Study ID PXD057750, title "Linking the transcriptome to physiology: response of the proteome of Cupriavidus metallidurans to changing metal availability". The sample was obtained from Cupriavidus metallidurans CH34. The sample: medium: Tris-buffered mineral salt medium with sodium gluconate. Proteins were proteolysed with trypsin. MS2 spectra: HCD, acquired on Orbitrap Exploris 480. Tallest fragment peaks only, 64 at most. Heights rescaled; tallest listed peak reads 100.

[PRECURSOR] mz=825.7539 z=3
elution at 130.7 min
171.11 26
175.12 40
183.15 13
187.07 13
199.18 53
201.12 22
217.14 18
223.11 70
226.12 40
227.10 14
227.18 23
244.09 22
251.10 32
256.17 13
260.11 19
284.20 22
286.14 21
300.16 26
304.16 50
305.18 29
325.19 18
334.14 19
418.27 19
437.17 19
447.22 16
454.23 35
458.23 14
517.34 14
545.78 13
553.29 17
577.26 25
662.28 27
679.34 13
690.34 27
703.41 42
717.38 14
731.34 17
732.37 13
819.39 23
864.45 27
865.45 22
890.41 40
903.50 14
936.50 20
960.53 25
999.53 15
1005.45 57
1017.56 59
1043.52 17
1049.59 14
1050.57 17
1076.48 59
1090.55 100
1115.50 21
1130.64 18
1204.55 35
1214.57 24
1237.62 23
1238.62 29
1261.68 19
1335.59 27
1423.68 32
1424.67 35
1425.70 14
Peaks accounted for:
y3 +ASK 305.18
y4 +I 418.27
y5 +V 517.34
y7 +GE 703.41
y9 +TV 903.50
y10 +G 960.53
y11 +G 1017.56
y12 +I 1130.64
y13 +M 1261.68
b2 +SY 251.10
b4 +AD 437.17
b6 +PQ 662.28
b10 1115.50
b11 +V 1214.57
y4-NH3^2+ 201.12
y11-H2O 999.53
a2 223.11
int. VIA 284.20
int. PLN 325.19
int. PLNE 454.23
int. PQPLNE 679.34
Putative IDs:
  SYADPQPLNEVMIGGTVGEVIASK 0.99
Mods: none; Chemical formula: C108H175N27O37S; Error: +1.4 ppm; Intensity explained: 33%; Bonds covered: 13 of 23; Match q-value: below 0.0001; From protein: Oxidoreductase/alcolhol dehydrogenase (Rmet_1849, Q1LM98)